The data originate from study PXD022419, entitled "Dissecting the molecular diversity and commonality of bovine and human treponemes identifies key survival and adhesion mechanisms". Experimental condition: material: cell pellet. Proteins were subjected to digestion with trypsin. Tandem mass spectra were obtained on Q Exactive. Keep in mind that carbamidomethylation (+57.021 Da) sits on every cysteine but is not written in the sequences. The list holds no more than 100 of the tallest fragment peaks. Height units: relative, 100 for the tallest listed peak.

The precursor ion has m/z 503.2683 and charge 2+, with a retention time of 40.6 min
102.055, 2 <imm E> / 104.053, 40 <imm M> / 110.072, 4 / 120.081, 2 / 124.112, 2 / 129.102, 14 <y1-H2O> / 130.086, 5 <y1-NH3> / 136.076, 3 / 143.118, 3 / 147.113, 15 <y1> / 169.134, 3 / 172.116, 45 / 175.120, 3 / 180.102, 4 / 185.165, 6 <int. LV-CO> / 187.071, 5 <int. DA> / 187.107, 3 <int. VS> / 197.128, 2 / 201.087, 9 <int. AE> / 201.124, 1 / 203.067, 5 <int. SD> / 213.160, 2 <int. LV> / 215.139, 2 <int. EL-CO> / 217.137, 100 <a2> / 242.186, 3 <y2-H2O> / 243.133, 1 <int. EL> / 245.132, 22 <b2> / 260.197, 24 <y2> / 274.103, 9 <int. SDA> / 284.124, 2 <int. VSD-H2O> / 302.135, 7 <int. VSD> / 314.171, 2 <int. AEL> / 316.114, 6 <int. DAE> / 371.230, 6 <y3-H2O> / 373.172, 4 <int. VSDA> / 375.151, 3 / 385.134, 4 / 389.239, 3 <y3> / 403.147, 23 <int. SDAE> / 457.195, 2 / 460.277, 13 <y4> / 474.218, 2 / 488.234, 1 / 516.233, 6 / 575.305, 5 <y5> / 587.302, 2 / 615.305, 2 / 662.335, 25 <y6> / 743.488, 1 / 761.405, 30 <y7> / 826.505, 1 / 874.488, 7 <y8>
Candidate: MLVSDAELK (prob. 0.99)
Molecular formula: C43H76N10O15S | Calculated mass: 1004.5212 Da | Precursor mass error: +0.8 ppm | Cleavages seen: 8 of 8 | Protein: Basic membrane protein (tpn39b, A0A0B7GTT8) | Residues: 348-356